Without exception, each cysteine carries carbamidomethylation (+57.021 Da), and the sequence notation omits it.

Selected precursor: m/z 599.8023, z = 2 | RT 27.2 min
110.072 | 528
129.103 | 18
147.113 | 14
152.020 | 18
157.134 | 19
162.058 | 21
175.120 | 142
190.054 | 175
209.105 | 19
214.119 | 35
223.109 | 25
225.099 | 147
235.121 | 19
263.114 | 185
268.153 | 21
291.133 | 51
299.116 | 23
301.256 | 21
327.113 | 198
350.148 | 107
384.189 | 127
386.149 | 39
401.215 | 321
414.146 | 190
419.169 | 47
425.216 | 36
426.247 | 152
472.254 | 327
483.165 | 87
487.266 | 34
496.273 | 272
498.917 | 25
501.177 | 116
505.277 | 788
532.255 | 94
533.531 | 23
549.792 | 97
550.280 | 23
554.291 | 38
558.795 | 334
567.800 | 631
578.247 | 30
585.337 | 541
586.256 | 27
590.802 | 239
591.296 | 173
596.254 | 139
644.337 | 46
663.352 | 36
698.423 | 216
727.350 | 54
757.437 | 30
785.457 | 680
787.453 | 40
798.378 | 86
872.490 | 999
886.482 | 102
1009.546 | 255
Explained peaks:
H immonium 110.072
a1 162.058
y1 175.120
b1 190.054
internal HS 225.099
b2-CH4SO 263.114
a2 299.116
b2 327.113
b3-CH4SO 350.148
y3-NH3 384.189
a3 386.149
y3 401.215
b3 414.146
internal HSSI 425.216
y4 472.254
b4-H2O 483.165
y9-H2O++ 496.273
b4 501.177
y9++ 505.277
parent-CH4SO++ 567.800
y5 585.337
parent-H2O++ 590.802
parent-NH3++ 591.296
b5-H2O 596.254
b6-CH4SO 663.352
y6 698.423
b6 727.350
y7 785.457
b7 798.378
y8 872.490
y9 1009.546
Best match: [Acetyl]-M[Oxidation]HSSILAPER - 99%
Monoisotopic mass: 1197.5812 Da
Backbone bonds with an ion: 8 of 9
Protein: Uncharacterized protein C3orf62 (C3orf62, Q6ZUJ4)
Precursor neutral mass: 1197.590 Da
Residues the ladder does not order: P8-E9

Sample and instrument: In terms of species, the sample is from Homo sapiens. Fragment ions were generated by HCD.